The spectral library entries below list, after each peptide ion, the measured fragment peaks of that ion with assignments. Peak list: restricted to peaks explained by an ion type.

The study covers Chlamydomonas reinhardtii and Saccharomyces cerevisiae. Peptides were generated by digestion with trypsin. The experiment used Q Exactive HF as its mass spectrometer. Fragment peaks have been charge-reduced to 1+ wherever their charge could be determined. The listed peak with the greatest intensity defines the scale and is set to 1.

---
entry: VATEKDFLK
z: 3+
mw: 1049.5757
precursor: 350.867
ms2:
  74.061: 0.319  # y_1²⁺
  84.045: 0.096  # immonium E-H2O
  84.081: 0.516  # immonium K-NH3
  86.097: 0.698  # immonium L/I
  120.081: 0.136  # immonium F
  129.102: 1.000  # y_1-H2O
  130.087: 0.419  # y_1-NH3
  143.118: 0.294  # a_2
  147.113: 0.629  # y_1
  171.113: 0.086  # b_2
  260.197: 0.133  # y_2
  407.263: 0.067  # y_3
  522.292: 0.093  # y_4
  650.389: 0.157  # y_5
  779.428: 0.115  # y_6
Estimated probability: 99%

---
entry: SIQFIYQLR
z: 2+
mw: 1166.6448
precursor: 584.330
ms2:
  84.045: 0.164  # immonium Q-NH3
  86.097: 1.000  # immonium L/I
  101.071: 0.240  # immonium Q
  120.081: 0.505  # immonium F
  136.076: 0.202  # immonium Y
  173.129: 0.605  # a_2
  175.120: 0.272  # y_1
  201.124: 0.481  # b_2
  329.183: 0.122  # b_3
  416.260: 0.071  # y_3
  579.324: 0.305  # y_4
  692.410: 0.195  # y_5
  839.474: 0.356  # y_6
  967.536: 0.228  # y_7
Estimated probability: 99%

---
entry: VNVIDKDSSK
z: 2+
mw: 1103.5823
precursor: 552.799
ms2:
  84.081: 0.382  # immonium K-NH3
  86.097: 0.528  # immonium L/I
  129.102: 0.828  # y_1-H2O
  130.086: 0.154  # y_1-NH3
  147.113: 0.317  # y_1
  186.124: 0.336  # a_2
  197.093: 0.153  # b_2-NH3
  214.119: 1.000  # b_2
  313.186: 0.233  # b_3
  321.176: 0.139  # y_3
  503.263: 0.182  # y_9²⁺
  564.299: 0.125  # y_5
  679.325: 0.365  # y_6
  792.411: 0.562  # y_7
  891.472: 0.455  # y_8
Estimated probability: 99%

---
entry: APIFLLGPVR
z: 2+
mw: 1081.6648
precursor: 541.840
ms2:
  86.097: 0.498  # immonium L/I
  120.081: 0.098  # immonium F
  141.102: 0.372  # a_2
  169.097: 0.679  # b_2
  175.119: 0.129  # y_1
  183.149: 0.373  # internal PI-CO
  197.128: 0.028  # internal PV
  199.181: 0.036  # internal LL-CO
  211.144: 0.235  # internal PI
  227.175: 0.021  # internal LL
  233.165: 0.091  # internal IF-CO
  254.186: 0.037  # a_3
  261.160: 0.121  # internal IF
  264.171: 0.058  # b_3-H2O
  282.181: 0.209  # b_3
  354.214: 0.049  # y_3-NH3
  358.212: 0.227  # internal PIF
  371.241: 0.082  # y_3
  374.242: 0.042  # internal IFL
  401.255: 0.080  # y_7²⁺
  428.258: 0.772  # y_4
  471.296: 0.099  # internal PIFL
  524.320: 0.041  # b_5-H2O
  584.384: 0.018  # internal PIFLL
  654.429: 0.543  # y_6
  801.497: 1.000  # y_7
  914.581: 0.367  # y_8
  1011.636: 0.071  # y_9
Estimated probability: 99%